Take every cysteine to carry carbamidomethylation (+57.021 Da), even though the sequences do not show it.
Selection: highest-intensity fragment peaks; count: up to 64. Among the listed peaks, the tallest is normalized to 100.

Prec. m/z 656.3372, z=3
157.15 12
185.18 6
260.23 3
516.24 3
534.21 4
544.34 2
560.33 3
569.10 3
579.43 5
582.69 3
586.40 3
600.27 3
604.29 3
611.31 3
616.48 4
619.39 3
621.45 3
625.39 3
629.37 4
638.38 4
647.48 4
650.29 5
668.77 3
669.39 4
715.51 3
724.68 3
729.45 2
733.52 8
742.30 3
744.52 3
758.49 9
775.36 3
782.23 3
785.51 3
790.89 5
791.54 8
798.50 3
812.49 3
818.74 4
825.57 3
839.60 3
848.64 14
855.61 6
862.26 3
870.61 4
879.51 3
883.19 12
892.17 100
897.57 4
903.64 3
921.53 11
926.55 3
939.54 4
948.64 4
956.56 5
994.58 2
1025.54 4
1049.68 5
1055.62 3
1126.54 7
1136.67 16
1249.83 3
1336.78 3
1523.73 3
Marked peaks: a2 at 157.15, b2 at 185.18, y2 at 260.23, y10(2+) at 569.10, y11(2+) at 625.39, y13(2+) at 733.52, y7 at 758.49, y15(2+) at 848.64, y16-H2O(2+) at 883.19, y16(2+) at 892.17, y8 at 921.53, y17-H2O(2+) at 939.54, y17(2+) at 948.64, y9 at 1049.68, y10 at 1136.67, y11 at 1249.83, y12 at 1336.78
Putative IDs:
1) ALSDDESISKYTPTAQLK (99%)
Mods: none
Calculated monoisotopic mass: 1965.9895 Da
Error: +0.1 ppm
Intensity explained: 57%
Bonds covered: 11 of 17
Measured neutral mass: 1965.990 Da
Residues whose order the peaks leave open: T12-Q16, L17-K18

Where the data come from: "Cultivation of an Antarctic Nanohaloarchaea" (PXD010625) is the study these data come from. Digestion: trypsin. Instrument for these spectra: Orbitrap Fusion Lumos. MS2 resolution: low (0.5 m/z tolerance).